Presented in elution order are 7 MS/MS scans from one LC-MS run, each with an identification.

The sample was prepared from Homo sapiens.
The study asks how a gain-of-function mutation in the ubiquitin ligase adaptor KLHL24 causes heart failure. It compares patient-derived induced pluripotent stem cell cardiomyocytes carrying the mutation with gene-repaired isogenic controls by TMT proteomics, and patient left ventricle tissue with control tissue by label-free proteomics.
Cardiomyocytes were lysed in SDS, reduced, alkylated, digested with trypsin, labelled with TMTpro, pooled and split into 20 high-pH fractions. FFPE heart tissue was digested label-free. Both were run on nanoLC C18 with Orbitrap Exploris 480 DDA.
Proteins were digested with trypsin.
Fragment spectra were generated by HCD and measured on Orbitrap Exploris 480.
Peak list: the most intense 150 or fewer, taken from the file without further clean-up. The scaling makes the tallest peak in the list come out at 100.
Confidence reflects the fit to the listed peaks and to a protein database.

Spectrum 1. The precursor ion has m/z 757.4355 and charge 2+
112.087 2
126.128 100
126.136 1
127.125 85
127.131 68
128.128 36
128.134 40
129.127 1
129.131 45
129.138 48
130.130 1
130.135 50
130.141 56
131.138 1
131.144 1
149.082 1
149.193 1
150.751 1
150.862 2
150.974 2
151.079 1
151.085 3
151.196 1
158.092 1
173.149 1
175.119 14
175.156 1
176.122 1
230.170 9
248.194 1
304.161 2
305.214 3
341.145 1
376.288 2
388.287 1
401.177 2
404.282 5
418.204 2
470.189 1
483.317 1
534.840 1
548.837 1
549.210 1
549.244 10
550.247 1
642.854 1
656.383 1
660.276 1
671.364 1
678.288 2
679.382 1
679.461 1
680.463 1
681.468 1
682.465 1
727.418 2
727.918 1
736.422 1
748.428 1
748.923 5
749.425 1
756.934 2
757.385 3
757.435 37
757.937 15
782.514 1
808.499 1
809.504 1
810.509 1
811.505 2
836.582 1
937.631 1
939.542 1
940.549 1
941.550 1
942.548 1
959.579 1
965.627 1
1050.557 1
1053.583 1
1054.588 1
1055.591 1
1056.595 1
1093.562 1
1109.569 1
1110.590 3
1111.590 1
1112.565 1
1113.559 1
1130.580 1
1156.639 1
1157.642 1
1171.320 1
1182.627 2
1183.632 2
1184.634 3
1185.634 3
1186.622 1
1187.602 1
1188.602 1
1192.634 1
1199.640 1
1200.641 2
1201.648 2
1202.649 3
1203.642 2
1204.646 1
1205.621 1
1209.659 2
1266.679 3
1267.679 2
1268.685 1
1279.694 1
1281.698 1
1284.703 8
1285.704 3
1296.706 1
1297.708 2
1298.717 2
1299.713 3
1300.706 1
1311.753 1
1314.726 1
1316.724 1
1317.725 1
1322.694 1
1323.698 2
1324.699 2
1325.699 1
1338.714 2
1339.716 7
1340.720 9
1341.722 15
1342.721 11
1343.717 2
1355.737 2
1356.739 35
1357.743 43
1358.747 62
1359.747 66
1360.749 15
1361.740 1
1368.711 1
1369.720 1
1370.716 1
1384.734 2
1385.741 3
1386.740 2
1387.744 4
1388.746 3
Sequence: [+304.2071]-VK[+304.2071]EMNER
Confidence in the match: strong
Calculated mass: 1512.8579 Da | Matched intensity: 62% | Residues whose order the peaks leave open: none
Peak identities:
immonium R-NH3	112.087
reporter	126.128
reporter	126.136
reporter	127.125
reporter	127.131
reporter	128.128
reporter	128.134
reporter	129.127
reporter	129.131
reporter	129.138
reporter	130.130
reporter	130.135
reporter	130.141
reporter	131.138
reporter	131.144
y1-NH3	158.092
y1	175.119
y1 iso1	176.122
y2	304.161
tag ion	305.214
a1	376.288
y3-NH3	401.177
b1	404.282
y3	418.204
b4++	548.837
y4	549.244
y4 iso1	550.247
y5-H2O	660.276
y5	678.288
precursor-H2O++	748.428
precursor-NH3++	748.923
precursor-NH3++ iso1	749.425
precursor++	757.435
precursor++ iso1	757.937
b2	836.582
a3	937.631
b3	965.627
y6-NH3	1093.562
y6	1110.590
y6 iso1	1111.590

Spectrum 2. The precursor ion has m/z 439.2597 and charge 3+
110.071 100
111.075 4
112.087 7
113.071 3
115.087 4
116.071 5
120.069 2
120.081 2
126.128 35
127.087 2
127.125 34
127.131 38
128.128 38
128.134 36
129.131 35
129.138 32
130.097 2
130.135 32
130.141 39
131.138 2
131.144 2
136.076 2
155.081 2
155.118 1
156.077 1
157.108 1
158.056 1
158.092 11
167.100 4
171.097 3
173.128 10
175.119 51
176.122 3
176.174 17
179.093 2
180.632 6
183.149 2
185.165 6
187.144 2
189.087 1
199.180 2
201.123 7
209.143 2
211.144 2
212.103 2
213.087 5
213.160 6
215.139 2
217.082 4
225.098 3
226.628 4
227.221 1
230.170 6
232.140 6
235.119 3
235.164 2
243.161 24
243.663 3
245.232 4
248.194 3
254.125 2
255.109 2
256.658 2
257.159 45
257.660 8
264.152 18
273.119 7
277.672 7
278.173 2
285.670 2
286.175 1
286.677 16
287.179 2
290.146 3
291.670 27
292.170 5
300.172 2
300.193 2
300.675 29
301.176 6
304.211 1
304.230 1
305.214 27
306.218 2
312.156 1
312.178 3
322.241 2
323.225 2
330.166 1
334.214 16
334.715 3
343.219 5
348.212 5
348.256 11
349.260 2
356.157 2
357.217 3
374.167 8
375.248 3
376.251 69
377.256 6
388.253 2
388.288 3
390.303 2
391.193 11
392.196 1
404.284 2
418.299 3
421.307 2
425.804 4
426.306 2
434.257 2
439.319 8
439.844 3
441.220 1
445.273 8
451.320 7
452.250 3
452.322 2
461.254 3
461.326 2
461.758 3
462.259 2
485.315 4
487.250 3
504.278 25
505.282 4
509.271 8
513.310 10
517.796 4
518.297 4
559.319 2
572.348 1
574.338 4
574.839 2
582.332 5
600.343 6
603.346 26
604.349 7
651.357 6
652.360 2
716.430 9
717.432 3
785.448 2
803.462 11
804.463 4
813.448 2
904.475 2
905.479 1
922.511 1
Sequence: [+304.2071]-AHSLVLTDR
Confidence in the match: very strong
Calculated mass: 1314.7580 Da | Matched intensity: 75% | Residues whose order the peaks leave open: none
Peak identities:
immonium H	110.071
immonium H iso1	111.075
immonium R-NH3	112.087
reporter	126.128
reporter	127.125
reporter	127.131
reporter	128.128
reporter	128.134
reporter	129.131
reporter	129.138
reporter	130.135
reporter	130.141
reporter	131.138
reporter	131.144
y1-H2O	157.108
y1-NH3	158.092
int. SL-CO	173.128
y1	175.119
y1 iso1	176.122
int. LV-CO	185.165
int. LT-CO	187.144
int. TD-CO	189.087
int. SL	201.123
int. LV	213.160
int. LT	215.139
int. TD	217.082
int. HS	225.098
b2++	257.159
b2++ iso1	257.660
y2-NH3	273.119
y2	290.146
b3-H2O++	291.670
b3-H2O++ iso1	292.170
int. SLV	300.193
b3++	300.675
b3++ iso1	301.176
tag ion	305.214
tag ion iso1	306.218
int. LTD-H2O	312.156
int. LTD	330.166
b4-H2O++	348.212
a1	348.256
a1 iso1	349.260
b4++	357.217
y3-NH3	374.167
b1	376.251
b1 iso1	377.256
y3	391.193
y3 iso1	392.196
y8-H2O++	461.758
y8-H2O++ iso1	462.259
a2	485.315
y4-NH3	487.250
y4	504.278
y4 iso1	505.282
b2	513.310
a3	572.348
b3-H2O	582.332
b3	600.343
y5	603.346
y5 iso1	604.349
y6	716.430
y6 iso1	717.432
y7-H2O	785.448
y7	803.462
y7 iso1	804.463
y8-H2O	922.511

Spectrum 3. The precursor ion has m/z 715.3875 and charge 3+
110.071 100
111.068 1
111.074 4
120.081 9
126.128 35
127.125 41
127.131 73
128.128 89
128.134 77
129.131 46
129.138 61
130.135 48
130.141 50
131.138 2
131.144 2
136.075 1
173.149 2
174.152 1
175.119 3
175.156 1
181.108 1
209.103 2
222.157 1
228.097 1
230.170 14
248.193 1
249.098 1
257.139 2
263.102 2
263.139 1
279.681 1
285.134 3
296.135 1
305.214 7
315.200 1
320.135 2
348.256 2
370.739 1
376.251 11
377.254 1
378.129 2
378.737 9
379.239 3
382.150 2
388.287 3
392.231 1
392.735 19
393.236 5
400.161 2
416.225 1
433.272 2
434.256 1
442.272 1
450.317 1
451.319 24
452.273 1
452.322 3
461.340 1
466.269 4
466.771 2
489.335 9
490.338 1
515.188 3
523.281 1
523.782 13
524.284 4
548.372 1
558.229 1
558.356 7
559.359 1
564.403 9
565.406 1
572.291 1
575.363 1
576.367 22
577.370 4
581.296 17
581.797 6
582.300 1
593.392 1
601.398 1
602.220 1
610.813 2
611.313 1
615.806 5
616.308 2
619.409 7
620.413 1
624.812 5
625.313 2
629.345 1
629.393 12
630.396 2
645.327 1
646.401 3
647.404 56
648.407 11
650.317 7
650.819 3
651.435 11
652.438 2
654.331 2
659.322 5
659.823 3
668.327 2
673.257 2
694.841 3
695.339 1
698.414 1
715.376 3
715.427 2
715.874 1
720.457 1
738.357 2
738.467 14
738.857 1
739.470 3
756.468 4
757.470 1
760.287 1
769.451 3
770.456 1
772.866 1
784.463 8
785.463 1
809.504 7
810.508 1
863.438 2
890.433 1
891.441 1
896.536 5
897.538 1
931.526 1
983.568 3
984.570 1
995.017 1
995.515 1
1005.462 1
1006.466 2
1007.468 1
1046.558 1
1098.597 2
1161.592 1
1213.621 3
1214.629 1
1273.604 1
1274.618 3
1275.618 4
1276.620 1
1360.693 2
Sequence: [+304.2071]-AISAHFDDSSASSLK[+304.2071]
Confidence in the match: very strong
Calculated mass: 2143.1406 Da | Matched intensity: 89% | Residues whose order the peaks leave open: none
Peak identities:
immonium H	110.071
immonium H iso1	111.074
immonium F	120.081
reporter	126.128
reporter	127.125
reporter	127.131
reporter	128.128
reporter	128.134
reporter	129.131
reporter	129.138
reporter	130.135
reporter	130.141
reporter	131.138
reporter	131.144
int. AH-CO	181.108
int. AH	209.103
int. HF-CO	257.139
int. FD	263.102
int. HF	285.134
int. SAH	296.135
tag ion	305.214
a1	348.256
b1	376.251
b1 iso1	377.254
int. FDD	378.129
b5++	392.735
b5++ iso1	393.236
int. HFD	400.161
y1	451.319
y1 iso1	452.322
a2	461.340
b6++	466.269
b6++ iso1	466.771
b2	489.335
b2 iso1	490.338
int. HFDD	515.188
b7++	523.782
b7++ iso1	524.284
a3	548.372
b3-H2O	558.356
b3-H2O iso1	559.359
y2	564.403
y2 iso1	565.406
b8-H2O++	572.291
b3	576.367
b3 iso1	577.370
b8++	581.296
b8++ iso1	581.797
b8++ iso2	582.300
b9-H2O++	615.806
b9-H2O++ iso1	616.308
a4	619.409
a4 iso1	620.413
b9++	624.812
b9++ iso1	625.313
b4-H2O	629.393
b4-H2O iso1	630.396
b4	647.404
b4 iso1	648.407
y3	651.435
y3 iso1	652.438
b10-H2O++	659.322
b10-H2O++ iso1	659.823
b10++	668.327
b11-H2O++	694.841
b11-H2O++ iso1	695.339
y4-H2O	720.457
b12-H2O++	738.357
y4	738.467
b12-H2O++ iso1	738.857
y4 iso1	739.470
a5	756.468
a5 iso1	757.470
b5	784.463
b5 iso1	785.463
y5	809.504
y5 iso1	810.508
y6	896.536
y6 iso1	897.538
b6	931.526
y7	983.568
y7 iso1	984.570
b7	1046.558
y8	1098.597
b8	1161.592
y9	1213.621
y9 iso1	1214.629
y10	1360.693

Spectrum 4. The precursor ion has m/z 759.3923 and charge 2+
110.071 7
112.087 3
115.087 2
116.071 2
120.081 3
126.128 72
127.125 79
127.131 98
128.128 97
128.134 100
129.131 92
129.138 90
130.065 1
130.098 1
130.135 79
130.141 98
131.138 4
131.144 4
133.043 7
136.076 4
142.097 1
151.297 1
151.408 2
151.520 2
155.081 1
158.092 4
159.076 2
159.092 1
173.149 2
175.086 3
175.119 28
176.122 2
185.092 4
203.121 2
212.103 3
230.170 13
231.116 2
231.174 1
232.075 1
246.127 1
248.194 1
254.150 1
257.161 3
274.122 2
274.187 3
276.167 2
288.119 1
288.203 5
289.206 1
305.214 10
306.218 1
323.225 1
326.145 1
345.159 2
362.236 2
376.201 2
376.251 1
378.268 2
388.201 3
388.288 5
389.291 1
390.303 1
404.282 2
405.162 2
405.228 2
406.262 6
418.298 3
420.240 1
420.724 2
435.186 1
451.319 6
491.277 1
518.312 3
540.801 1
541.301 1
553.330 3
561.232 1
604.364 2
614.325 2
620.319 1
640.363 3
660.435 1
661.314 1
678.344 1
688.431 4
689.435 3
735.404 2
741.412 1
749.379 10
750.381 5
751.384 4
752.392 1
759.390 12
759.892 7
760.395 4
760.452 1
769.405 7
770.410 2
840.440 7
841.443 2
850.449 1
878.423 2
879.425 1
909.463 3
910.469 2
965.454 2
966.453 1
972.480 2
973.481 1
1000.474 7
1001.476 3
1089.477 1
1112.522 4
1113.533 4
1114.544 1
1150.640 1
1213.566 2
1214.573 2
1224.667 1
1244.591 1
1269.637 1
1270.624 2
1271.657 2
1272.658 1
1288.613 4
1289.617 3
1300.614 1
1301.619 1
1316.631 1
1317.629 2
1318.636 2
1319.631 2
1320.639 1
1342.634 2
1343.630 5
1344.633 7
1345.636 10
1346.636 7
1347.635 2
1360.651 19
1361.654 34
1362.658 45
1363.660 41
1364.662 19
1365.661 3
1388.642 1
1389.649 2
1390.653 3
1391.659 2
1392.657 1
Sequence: [+304.2071]-TFSEAC[+57.0215]LMVR
Confidence in the match: very strong
Calculated mass: 1516.7703 Da | Matched intensity: 74% | Residues whose order the peaks leave open: none
Peak identities:
immonium R-NH3	112.087
immonium F	120.081
reporter	126.128
reporter	127.125
reporter	127.131
reporter	128.128
reporter	128.134
reporter	129.131
reporter	129.138
reporter	130.135
reporter	130.141
reporter	131.138
reporter	131.144
immonium C(cam)	133.043
y1-NH3	158.092
y1	175.119
y1 iso1	176.122
y2-NH3	257.161
y2	274.187
int. SEA	288.119
tag ion	305.214
tag ion iso1	306.218
int. AC[+57.0215]L	345.159
a1	378.268
y3-NH3	388.201
int. C[+57.0215]LM	405.162
y3	405.228
b1	406.262
int. FSEA	435.186
y4	518.312
b2	553.330
b3	640.363
y5-NH3	661.314
y5	678.344
a4	741.412
y6	749.379
y6 iso1	750.381
y6 iso2	751.384
y6 iso3	752.392
precursor++	759.390
precursor++ iso1	759.892
precursor++ iso2	760.395
b4	769.405
b4 iso1	770.410
b5	840.440
b5 iso1	841.443
y7	878.423
y7 iso1	879.425
y8	965.454
y8 iso1	966.453
a6	972.480
a6 iso1	973.481
b6	1000.474
b6 iso1	1001.476
y9	1112.522
y9 iso1	1113.533
y9 iso2	1114.544
b8	1244.591

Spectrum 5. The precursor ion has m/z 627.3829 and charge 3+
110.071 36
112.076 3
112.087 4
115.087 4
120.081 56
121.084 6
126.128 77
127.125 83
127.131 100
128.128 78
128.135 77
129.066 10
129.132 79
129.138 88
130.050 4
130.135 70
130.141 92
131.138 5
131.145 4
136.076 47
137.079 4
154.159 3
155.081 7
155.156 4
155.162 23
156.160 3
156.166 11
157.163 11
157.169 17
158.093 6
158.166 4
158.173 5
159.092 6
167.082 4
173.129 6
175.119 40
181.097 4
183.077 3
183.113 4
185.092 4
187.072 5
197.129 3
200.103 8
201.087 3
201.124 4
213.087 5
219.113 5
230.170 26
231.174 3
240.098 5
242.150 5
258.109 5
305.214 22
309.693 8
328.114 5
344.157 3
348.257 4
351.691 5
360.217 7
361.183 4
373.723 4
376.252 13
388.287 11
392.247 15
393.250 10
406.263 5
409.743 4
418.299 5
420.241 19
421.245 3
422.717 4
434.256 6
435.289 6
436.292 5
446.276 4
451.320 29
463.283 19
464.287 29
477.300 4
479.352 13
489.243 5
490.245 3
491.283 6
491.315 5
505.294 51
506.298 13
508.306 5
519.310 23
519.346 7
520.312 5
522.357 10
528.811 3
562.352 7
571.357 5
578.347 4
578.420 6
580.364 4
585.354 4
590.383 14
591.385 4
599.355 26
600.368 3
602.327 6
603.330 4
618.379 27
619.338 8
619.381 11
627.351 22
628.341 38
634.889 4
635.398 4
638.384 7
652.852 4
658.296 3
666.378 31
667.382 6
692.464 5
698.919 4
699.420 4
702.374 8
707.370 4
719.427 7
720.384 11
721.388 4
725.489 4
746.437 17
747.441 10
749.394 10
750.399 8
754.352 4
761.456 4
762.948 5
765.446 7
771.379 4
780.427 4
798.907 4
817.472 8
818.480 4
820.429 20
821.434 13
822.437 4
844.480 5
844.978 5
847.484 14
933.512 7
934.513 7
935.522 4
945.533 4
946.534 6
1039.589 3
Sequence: [+304.2071]-TLAEQLEVGIAK[+304.2071]
Confidence in the match: strong
Calculated mass: 1879.1276 Da | Matched intensity: 42% | Residues whose order the peaks leave open: L6-V8, G9-I10
Peak identities:
reporter	126.128
reporter	127.125
reporter	127.131
reporter	128.128
reporter	128.135
reporter	129.132
reporter	129.138
reporter	130.135
reporter	130.141
reporter	131.138
reporter	131.145
tag ion	305.214
b1	406.263
y1	451.320
b2	519.346
y2	522.357
b3	590.383
b3 iso1	591.385
y4	692.464
b4	719.427
b5	847.484
Further peaks fit a co-eluting peptide: [+304.2071]-AELQAQIAFLQGER, charge 3, m/z 626.69; its peaks: y1 175.119, y3 361.183, y4 489.243, b2 505.294, y5 602.327, b3 618.379, b4 746.437, y6 749.394, b5 817.472, y7 820.429, y8 933.512, b6 945.533

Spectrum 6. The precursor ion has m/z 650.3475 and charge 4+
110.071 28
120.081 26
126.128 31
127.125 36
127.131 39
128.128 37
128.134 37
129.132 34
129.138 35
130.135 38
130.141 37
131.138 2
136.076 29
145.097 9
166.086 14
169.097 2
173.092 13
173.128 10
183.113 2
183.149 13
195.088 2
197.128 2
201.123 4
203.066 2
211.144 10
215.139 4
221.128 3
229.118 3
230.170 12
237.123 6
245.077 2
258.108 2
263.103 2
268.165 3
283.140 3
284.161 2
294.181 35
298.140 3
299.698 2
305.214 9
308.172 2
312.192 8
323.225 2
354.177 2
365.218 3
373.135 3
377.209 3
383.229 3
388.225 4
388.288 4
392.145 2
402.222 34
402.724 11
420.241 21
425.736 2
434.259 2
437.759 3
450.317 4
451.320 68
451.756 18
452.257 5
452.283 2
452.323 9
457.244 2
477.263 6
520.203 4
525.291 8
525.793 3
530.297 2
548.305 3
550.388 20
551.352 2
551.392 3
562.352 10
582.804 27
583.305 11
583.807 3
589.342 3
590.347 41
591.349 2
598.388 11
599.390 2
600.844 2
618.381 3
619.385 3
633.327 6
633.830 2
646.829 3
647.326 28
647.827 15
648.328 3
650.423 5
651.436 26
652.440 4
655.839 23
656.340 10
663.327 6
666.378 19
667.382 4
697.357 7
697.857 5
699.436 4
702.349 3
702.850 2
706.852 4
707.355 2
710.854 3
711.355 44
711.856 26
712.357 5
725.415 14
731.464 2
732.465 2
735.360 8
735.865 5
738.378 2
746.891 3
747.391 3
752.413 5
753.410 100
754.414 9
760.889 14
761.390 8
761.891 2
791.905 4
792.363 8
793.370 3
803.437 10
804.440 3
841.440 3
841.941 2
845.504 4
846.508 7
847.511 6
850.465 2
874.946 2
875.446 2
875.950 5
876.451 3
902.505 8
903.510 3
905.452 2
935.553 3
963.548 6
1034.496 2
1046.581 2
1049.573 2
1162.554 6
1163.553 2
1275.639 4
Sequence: [+304.2071]-ENDEIEAGIHGLVSMTFK[+304.2071]
Confidence in the match: very strong
Calculated mass: 2597.3656 Da | Matched intensity: 37% | Residues whose order the peaks leave open: A7-G8, S14-M15
Peak identities:
immonium H	110.071
immonium F	120.081
reporter	126.128
reporter	127.125
reporter	127.131
reporter	128.128
reporter	128.134
reporter	129.132
reporter	129.138
reporter	130.135
reporter	130.141
reporter	131.138
int. EAG	258.108
y2++	299.698
tag ion	305.214
int. GIH	308.172
b1	434.259
y1	451.320
b2	548.305
y2	598.388
y2 iso1	599.390
b3	663.327
y3	699.436
b10++	706.852
b10++ iso1	707.355
b11++	735.360
b11++ iso1	735.865
b12++	791.905
b4	792.363
b4 iso1	793.370
b13++	841.440
b13++ iso1	841.941
b14-H2O++	875.950
b14-H2O++ iso1	876.451
b5	905.452
b6	1034.496
b8	1162.554
b8 iso1	1163.553
b9	1275.639
Further peaks fit a co-eluting peptide: [+304.2071]-FVDHVFDEQVIDSLTVK[+304.2071], charge 4, m/z 650.61; its peaks: y2 550.388, b2 551.352, y3 651.436, b3 666.378, b4 803.437, b5 902.505, b6 1049.573

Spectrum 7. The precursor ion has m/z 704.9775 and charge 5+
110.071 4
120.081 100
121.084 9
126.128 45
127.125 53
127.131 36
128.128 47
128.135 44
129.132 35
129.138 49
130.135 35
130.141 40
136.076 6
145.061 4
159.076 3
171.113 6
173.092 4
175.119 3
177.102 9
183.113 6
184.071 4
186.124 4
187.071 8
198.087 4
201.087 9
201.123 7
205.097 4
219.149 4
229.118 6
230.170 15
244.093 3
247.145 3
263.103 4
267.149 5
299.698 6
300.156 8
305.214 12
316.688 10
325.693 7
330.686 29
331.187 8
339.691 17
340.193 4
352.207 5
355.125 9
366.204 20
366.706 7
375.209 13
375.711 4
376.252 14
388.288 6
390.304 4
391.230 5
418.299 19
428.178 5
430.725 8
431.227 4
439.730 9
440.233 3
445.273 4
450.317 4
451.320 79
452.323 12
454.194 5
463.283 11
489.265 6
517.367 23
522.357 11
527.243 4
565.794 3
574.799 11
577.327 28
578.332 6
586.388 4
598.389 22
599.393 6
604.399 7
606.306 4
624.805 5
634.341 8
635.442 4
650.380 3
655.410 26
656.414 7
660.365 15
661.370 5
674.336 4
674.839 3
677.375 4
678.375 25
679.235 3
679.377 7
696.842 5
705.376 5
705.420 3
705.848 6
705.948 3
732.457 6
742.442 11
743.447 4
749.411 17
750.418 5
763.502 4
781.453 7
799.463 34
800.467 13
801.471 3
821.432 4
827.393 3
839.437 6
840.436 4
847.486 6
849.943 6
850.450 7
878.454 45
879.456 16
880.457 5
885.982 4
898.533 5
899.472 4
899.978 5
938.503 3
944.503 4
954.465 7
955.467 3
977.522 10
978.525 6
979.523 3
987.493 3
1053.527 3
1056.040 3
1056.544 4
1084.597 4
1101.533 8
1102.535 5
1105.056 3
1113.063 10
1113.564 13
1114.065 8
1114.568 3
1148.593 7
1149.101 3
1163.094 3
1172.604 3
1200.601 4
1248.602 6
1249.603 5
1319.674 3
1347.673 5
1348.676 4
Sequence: [+304.2071]-ASNTAEVFFDGVRVPSENVLGEVGSGFK[+304.2071]
Confidence in the match: very strong
Calculated mass: 3519.8495 Da | Matched intensity: 70% | Residues whose order the peaks leave open: F8-V12, P15-E17, V19-L20, G21-E22
Peak identities:
immonium F	120.081
immonium F iso1	121.084
reporter	126.128
reporter	127.125
reporter	127.131
reporter	128.128
reporter	128.135
reporter	129.132
reporter	129.138
reporter	130.135
reporter	130.141
int. GS	145.061
int. GE-CO	159.076
int. LG	171.113
int. TA	173.092
int. GF-CO	177.102
int. GE	187.071
int. AE	201.087
int. EV-CO	201.123
int. GF	205.097
int. VF-CO	219.149
int. EV	229.118
int. EN	244.093
int. VF	247.145
int. FD	263.103
y2++	299.698
int. AEV	300.156
tag ion	305.214
b1	376.252
y5-H2O++	391.230
int. PSEN	428.178
b2-H2O	445.273
y1	451.320
y1 iso1	452.323
b2	463.283
int. PSENV	527.243
b3	577.327
b3 iso1	578.332
y2	598.389
y2 iso1	599.393
a4	650.380
y3	655.410
y3 iso1	656.414
y16+++	660.365
b4	678.375
b4 iso1	679.377
y4	742.442
y4 iso1	743.447
b5	749.411
b5 iso1	750.418
y5-H2O	781.453
y5	799.463
y5 iso1	800.467
y5 iso2	801.471
b13++	849.943
b13++ iso1	850.450
b6	878.454
b6 iso1	879.456
b6 iso2	880.457
y6	898.533
b14++	899.472
b14++ iso1	899.978
b7	977.522
b7 iso1	978.525
b7 iso2	979.523
b17++	1056.040
b17++ iso1	1056.544
y8	1084.597
b18++	1113.063
b18++ iso1	1113.564
b18++ iso2	1114.065
b18++ iso3	1114.568